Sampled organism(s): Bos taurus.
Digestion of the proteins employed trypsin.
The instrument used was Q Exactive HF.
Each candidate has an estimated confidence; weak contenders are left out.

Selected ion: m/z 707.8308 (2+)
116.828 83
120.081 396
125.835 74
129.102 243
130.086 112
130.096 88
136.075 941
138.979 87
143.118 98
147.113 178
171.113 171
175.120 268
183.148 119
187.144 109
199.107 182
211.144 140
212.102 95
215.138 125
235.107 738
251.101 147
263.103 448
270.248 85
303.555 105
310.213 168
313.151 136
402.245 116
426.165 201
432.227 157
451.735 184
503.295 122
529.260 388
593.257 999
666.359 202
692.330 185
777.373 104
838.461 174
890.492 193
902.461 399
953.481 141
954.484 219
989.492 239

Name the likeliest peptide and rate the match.
DFYSPLVPDSM(ox)K
How sure: 0.99

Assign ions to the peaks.
imm. F = 120.081, y1-H2O = 129.102, y1-NH3 = 130.086, imm. Y = 136.075, y1 = 147.113, PL-CO internal = 183.148, PL internal = 211.144, a2 = 235.107, YS internal = 251.101, b2 = 263.103, PLV internal = 310.213, b3 = 426.165, y8++ = 451.735, y5-CH4SO = 529.260, y5 = 593.257, y6 = 692.330, y8-CH4SO = 838.461, y8 = 902.461, y9 = 989.492

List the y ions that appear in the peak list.
y1, y5, y6, y8 and y9.

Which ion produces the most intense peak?
m/z 593.257: y5, the last 5 residues (PDSMK), charge 1+.

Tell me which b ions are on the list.
b2 and b3.

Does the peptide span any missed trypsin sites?
None were missed.